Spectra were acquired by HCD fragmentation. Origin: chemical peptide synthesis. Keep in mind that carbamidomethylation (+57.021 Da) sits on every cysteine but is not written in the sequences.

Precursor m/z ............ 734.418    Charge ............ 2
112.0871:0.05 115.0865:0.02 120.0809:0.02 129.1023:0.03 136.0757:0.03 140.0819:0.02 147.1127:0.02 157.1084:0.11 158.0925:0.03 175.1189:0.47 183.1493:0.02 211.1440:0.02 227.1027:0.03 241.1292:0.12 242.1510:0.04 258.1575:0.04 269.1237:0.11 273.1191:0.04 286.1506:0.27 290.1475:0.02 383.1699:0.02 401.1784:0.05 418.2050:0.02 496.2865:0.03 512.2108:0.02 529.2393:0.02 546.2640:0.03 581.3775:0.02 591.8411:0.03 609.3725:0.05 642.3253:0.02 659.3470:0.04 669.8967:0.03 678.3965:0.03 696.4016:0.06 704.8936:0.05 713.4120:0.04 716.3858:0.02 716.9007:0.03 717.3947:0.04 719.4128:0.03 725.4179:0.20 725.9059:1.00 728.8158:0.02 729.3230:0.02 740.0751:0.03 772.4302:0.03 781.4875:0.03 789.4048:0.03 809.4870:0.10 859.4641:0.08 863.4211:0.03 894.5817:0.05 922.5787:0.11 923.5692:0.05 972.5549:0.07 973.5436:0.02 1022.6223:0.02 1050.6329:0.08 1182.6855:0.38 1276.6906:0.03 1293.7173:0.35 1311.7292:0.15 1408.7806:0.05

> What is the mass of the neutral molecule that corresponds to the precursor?
From (m/z − 1.00728) × 2 we get 1466.821 Da.

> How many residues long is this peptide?
It has 12 residues.

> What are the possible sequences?
REPLLSLLQQDR [99%]

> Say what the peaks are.
mz,ion
175.12,y1
290.15,y2
418.21,y3
546.26,y4
659.35,y5
772.43,y6
859.46,y7
972.55,y8
1182.69,y10
591.84,y10(2+)
1311.73,y11
286.15,b2
496.29,b4
609.37,b5
696.40,b6
809.49,b7
922.58,b8
1050.63,b9
1293.72,b11
157.11,y1-H2O
158.09,y1-NH3
273.12,y2-NH3
401.18,y3-NH3
529.24,y4-NH3
642.33,y5-NH3
269.12,b2-NH3
678.40,b6-H2O
1276.69,b11-NH3
258.16,a2
581.38,a5
894.58,a8
725.42,precursor-H2O(2+)
725.91,precursor-NH3(2+)
183.15,int PL-CO
211.14,int PL
227.10,int EP
242.15,int LQ
112.09,imm R-NH3